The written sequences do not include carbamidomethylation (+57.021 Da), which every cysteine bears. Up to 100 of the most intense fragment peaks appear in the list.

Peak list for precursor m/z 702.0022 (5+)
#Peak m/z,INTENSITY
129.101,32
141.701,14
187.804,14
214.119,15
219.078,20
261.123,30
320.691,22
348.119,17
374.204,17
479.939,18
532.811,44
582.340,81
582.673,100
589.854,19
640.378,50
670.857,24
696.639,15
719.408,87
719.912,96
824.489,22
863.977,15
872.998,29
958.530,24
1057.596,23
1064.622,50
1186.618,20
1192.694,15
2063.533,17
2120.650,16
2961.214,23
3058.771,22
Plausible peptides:
1. VNGPTTPLATDLKPAVVSPPIPYIPAGAKPPTGLR [about even]
Peak labels:
640.378 y6
320.691 y6++
1064.622 y11
532.811 y11++
719.408 y14++
479.939 y14+++
824.489 y16++
872.998 y17++
582.340 y17+++
214.119 b2
261.123 int(PY)
374.204 int(IPY)
582.673 y17+++ 13C
719.912 y14++ 13C

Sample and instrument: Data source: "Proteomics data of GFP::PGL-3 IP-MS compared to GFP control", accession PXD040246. Source organism: Caenorhabditis elegans. Recorded for this sample: material: embryos; treatment: heat stress (26 °C); extract: GFP-Trap immunoprecipitation. enzyme=trypsin. Instrument used: Orbitrap Exploris 480. Fragmentation used: HCD.